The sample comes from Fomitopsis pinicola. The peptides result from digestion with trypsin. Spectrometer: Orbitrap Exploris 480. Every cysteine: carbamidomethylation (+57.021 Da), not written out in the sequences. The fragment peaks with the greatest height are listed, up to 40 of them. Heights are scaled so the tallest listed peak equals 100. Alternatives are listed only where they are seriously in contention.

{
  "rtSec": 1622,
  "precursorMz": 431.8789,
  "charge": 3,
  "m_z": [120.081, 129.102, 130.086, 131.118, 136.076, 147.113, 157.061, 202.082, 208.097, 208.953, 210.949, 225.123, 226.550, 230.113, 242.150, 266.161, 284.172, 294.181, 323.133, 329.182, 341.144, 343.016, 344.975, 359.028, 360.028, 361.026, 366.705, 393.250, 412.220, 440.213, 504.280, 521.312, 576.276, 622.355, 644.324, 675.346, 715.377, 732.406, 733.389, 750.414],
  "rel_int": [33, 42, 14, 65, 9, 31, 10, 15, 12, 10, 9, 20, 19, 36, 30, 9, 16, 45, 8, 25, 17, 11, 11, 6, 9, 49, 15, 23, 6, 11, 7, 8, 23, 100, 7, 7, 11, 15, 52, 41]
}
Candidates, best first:
1) SNVGNFVYEHK [0.99]
Modifications: none
Precursor error: -0.1 ppm
Share of listed intensity explained: 24%
Neutral mass: 1292.615 Da
Stretches of unproven order: S1-N2, V3-F6, Y8-E9
Annotation: {"y1": 147.113, "y2": 284.172, "y4": 576.276, "y5": 675.346, "b2": 202.082, "y1-H2O": 129.102, "y1-NH3": 130.086, "y2-H2O": 266.161, "b4-NH3": 341.144, "immonium F": 120.081, "immonium Y": 136.076}
Probable second peptide in the scan: LQTQVFK, charge 2, m/z 432.25; its peaks: b2 242.150, y2 294.181, y3 393.250, y4 521.312, y5 622.355, y6 750.414